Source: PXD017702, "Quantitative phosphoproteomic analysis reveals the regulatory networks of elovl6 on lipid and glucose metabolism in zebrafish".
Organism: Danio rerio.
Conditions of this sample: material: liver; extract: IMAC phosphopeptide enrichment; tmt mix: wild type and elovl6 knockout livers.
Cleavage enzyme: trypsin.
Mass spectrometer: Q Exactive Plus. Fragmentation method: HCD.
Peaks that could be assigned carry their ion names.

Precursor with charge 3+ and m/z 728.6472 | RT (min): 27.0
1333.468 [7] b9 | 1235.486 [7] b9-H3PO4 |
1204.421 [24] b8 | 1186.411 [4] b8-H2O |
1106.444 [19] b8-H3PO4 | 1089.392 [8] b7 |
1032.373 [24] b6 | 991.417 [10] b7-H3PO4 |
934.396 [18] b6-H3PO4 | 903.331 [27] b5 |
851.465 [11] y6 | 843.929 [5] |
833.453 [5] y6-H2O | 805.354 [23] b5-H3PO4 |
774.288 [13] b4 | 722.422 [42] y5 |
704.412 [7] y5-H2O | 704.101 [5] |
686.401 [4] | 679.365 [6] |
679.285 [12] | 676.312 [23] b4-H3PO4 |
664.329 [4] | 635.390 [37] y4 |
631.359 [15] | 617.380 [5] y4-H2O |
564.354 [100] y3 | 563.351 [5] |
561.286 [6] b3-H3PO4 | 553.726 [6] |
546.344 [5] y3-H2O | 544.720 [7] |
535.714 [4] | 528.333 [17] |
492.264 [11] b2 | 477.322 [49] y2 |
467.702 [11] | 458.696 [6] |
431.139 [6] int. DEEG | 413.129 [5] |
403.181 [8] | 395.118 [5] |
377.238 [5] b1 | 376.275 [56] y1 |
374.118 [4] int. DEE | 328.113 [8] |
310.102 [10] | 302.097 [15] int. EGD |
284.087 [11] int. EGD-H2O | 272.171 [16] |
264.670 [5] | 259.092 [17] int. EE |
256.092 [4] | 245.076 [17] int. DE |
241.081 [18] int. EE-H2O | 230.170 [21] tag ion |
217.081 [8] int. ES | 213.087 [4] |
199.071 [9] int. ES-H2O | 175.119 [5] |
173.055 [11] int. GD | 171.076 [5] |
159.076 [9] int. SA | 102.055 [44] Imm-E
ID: [TMT6plex]-FDS[Phospho]DEEGDEESASTK[TMT6plex]
Est. probability: 0.99
Modifications: a TMT 6/10/11-plex tag on the N-terminus, phosphorylation on S3 and a TMT 6/10/11-plex tag on K15 | Elemental formula: C81[13C]8H137N18[15N]2O41P | Calculated monoisotopic mass: 2182.9197 Da | Precursor error: +0.0 ppm | Matched intensity: 80% | Observed mass: 2182.920 Da | Order taken from the database: S3-D4